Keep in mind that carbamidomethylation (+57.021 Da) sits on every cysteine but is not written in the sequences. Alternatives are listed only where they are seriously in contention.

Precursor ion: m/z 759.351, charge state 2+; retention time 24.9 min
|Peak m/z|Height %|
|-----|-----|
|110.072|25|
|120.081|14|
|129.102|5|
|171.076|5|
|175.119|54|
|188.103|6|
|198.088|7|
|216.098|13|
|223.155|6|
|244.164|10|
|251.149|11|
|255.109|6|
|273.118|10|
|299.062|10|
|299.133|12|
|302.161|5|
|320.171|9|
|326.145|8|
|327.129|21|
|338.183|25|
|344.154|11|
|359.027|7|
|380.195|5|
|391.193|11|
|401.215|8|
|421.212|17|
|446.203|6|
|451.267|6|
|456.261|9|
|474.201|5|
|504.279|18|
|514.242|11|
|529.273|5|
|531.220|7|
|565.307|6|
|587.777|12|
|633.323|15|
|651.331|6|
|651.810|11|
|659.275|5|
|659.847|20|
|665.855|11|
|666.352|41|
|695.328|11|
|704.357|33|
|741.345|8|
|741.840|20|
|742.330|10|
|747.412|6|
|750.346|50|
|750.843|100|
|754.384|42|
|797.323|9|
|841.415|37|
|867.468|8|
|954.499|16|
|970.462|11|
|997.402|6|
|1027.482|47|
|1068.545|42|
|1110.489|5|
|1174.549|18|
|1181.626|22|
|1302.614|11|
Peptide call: QSGAFGEHAELTDR
Assignment confidence: firm
Mods: none
Chemical formula: C63H96N20O24
Cleavages seen: 12 of 13
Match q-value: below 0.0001
Protein: Large ribosomal subunit assembly factor BipA (typA, Q0RCR8)
Protein positions: 30-43
Taxon: Frankia alni
Residues whose order the peaks leave open: T12-D13
Assigned peaks: 110.07 is imm H, 120.08 is imm F, 175.12 is y(1), 188.10 is a(2), 198.09 is b(2)-H2O, 216.10 is b(2), 255.11 is b(3)-H2O, 273.12 is b(3), 326.15 is b(4)-H2O, 327.13 is b(4)-NH3, 344.15 is b(4), 391.19 is y(3), 421.21 is y(7)++, 474.20 is b(5)-NH3, 504.28 is y(4), 514.24 is y(9)++, 531.22 is b(6)-NH3, 587.78 is y(10)++, 633.32 is y(5), 651.81 is y(12)++, 659.28 is b(7)-H2O, 695.33 is y(13)++, 704.36 is y(6), 750.35 is precursor-H2O++, 750.84 is precursor-NH3++, 797.32 is b(8)-NH3, 841.42 is y(7), 970.46 is y(8), 997.40 is b(10)-NH3, 1027.48 is y(9), 1110.49 is b(11)-NH3, 1174.55 is y(10), 1302.61 is y(12)
Apparently also in the isolation window: VTHLNSLPQGAPER (2+), giving 338.18 is b(3), 401.22 is y(3), 451.27 is b(4), 529.27 is y(5), 565.31 is b(5), 754.38 is y(7), 867.47 is y(8), 954.50 is y(9), 1068.55 is y(10), 1181.63 is y(11)

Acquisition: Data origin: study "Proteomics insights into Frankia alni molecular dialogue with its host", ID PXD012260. This sample is of Frankia alni ACN14a origin. The sample: strain: ACN14a. The proteins underwent trypsin digestion. Which instrument? Q Exactive.